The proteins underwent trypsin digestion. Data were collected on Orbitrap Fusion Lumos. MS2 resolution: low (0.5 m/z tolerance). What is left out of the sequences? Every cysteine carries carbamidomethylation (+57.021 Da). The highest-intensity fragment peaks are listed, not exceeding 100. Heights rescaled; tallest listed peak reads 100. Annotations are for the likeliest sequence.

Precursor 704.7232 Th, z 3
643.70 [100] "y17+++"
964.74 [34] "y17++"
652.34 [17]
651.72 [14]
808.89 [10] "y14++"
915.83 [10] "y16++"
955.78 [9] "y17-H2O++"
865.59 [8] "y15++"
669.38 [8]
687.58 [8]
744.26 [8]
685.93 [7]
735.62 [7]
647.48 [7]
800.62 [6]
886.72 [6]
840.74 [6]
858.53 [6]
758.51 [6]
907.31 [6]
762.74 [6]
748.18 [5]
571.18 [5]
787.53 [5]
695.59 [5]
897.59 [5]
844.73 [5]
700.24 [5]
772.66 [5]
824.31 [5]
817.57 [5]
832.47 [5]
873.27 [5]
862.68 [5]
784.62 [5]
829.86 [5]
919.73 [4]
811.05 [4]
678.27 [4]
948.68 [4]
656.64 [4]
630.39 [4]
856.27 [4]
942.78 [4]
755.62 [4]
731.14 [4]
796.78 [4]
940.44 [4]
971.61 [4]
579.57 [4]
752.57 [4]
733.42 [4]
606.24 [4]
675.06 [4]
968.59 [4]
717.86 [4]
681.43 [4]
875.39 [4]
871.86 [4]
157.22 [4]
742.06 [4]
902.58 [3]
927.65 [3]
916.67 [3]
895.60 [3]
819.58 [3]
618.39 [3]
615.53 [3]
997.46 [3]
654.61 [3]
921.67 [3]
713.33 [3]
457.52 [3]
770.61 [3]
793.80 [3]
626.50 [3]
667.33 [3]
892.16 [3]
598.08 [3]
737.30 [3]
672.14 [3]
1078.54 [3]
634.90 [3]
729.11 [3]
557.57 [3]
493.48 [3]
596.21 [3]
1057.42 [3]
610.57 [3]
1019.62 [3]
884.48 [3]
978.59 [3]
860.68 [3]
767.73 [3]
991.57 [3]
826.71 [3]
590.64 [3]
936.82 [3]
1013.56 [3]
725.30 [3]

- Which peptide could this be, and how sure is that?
  1. AIPTLFVTEPEERRGAAVR, 99%

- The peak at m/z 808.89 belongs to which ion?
  The signal at m/z 808.89 is annotated y14++: the last 14 residues (FVTEPEERRGAAVR), charge 2+.

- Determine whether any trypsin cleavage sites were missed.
  2: after R13 and R14.

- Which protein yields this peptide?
  Obscurin isoform X5 (OBSCN, A0ABM5GMQ0), residues 7040 to 7058.